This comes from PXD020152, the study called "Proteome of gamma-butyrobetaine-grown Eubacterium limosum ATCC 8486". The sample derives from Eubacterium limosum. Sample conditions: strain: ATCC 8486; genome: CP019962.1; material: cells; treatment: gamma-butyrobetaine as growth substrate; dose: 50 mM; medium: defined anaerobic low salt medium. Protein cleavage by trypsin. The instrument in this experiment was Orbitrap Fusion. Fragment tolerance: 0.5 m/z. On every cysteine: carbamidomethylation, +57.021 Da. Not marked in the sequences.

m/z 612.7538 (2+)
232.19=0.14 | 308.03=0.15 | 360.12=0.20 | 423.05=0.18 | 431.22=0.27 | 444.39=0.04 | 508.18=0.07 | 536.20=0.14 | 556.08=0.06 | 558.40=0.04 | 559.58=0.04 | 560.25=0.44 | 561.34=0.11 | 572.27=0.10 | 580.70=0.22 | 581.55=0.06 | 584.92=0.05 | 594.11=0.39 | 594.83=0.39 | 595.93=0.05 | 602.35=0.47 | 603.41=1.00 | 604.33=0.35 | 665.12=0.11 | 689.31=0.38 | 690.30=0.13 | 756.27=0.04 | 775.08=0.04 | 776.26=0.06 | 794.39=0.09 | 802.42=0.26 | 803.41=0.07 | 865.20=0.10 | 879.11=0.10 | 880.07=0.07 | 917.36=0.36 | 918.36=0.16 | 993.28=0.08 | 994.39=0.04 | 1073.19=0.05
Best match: M[Oxidation]CDLEEAQGR
Reliability: confident, 99%
Modified residues: oxidation on M1
Elemental formula: C46H77N15O20S2
Precursor error: +1.6 ppm
Matched intensity: 64%
Backbone bonds with an ion: 7 of 9
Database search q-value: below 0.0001
Residues whose order the peaks leave open: M1-C2, G9-R10
What each peak is: 232.19 -> y2, 308.03 -> b2, 360.12 -> y3, 423.05 -> b3, 431.22 -> y4, 508.18 -> a4, 536.20 -> b4, 560.25 -> y5, 561.34 -> y5 isotope, 603.41 -> precursor-H2O²⁺, 665.12 -> b5, 689.31 -> y6, 690.30 -> y6 isotope, 776.26 -> b6-H2O, 794.39 -> b6, 802.42 -> y7, 803.41 -> y7 isotope, 865.20 -> b7, 917.36 -> y8, 918.36 -> y8 isotope, 993.28 -> b8, 994.39 -> b8 isotope